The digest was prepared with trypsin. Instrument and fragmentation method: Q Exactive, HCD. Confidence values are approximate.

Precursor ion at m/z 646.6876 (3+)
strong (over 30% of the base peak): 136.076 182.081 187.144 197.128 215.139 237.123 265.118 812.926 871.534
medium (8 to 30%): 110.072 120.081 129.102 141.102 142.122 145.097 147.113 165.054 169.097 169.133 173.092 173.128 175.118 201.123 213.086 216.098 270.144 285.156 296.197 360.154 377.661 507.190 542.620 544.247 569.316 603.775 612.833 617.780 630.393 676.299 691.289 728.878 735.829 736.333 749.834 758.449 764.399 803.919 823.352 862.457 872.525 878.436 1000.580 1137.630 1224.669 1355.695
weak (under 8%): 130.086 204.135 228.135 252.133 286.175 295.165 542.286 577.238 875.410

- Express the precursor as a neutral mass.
  1937.041 Da, found by subtracting 1.00728 from the m/z and multiplying the difference by 3.

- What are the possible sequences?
  ITVPATMSHEIQTQILR
Match confidence: firm, 99%

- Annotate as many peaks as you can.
  y1+ +R	175.12
y5+	630.39
y6+ +Q	758.45
y7+ +I	871.53
y8+ +E	1000.58
y9+ +H	1137.63
y9++	569.32
y10+ +S	1224.67
y10++	612.83
y11+ +M	1355.70
y12++ +T	728.88
y13++ +A	764.40
y14++ +P	812.93
y14+++	542.29
y15++ +V	862.46
b2+ +IT	215.14
y14-H2O++	803.92
b2-H2O+	197.13
b3-H2O+	296.20
a2+	187.14
int PA-CO	141.10
int AT-CO	145.10
int PA	169.10
int AT	173.09
int TV-CO	173.13
int TV	201.12
int PAT-H2O	252.13
int PAT	270.14
immonium H	110.07
y14+++ isotope	542.62